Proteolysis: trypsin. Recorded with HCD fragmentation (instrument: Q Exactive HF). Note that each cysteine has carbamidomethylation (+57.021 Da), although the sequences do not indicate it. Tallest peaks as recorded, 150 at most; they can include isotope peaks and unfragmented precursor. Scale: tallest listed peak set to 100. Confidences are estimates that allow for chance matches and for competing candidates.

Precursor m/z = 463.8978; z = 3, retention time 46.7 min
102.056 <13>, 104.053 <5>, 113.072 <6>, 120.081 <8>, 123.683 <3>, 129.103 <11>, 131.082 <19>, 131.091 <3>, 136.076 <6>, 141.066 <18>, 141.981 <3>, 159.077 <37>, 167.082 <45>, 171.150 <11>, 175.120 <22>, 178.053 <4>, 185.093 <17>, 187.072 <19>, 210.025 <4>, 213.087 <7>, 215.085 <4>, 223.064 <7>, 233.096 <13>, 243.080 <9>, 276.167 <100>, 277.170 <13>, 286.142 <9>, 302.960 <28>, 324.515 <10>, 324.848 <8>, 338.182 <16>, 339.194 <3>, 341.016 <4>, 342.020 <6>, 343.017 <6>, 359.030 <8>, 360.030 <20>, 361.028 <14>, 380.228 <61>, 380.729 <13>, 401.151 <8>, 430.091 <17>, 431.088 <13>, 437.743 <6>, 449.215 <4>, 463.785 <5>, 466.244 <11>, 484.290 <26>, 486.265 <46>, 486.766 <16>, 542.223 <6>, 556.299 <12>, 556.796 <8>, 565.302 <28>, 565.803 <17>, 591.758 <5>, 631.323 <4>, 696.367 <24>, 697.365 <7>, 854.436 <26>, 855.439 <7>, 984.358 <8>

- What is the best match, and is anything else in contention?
  EMGTPDVRIDTR, secure

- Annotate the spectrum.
  102.056 is a1 | 104.053 is imm. M | 175.120 is y1 | 233.096 is a2 | 243.080 is b2-H2O | 276.167 is y2 | 277.170 is y2 13C | 380.228 is y6++ | 380.729 is y6++ 13C | 401.151 is b4-H2O | 437.743 is y7++ | 484.290 is int. DVRI | 486.265 is y8++ | 486.766 is y8++ 13C | 556.299 is y10-H2O++ | 556.796 is y10-H2O++ 13C | 565.302 is y10++ | 565.803 is y10++ 13C | 696.367 is int. PDVRID | 697.365 is int. PDVRID 13C

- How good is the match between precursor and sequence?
  Theoretical m/z 463.8979; mass error -0.2 ppm.

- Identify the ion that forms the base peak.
  The peak at m/z 276.167 is the ion y2, which here means the last 2 residues (TR), charge 1+.

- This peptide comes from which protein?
  Large ribosomal subunit protein eL31 (RPL31, P62899), residues 56 to 67.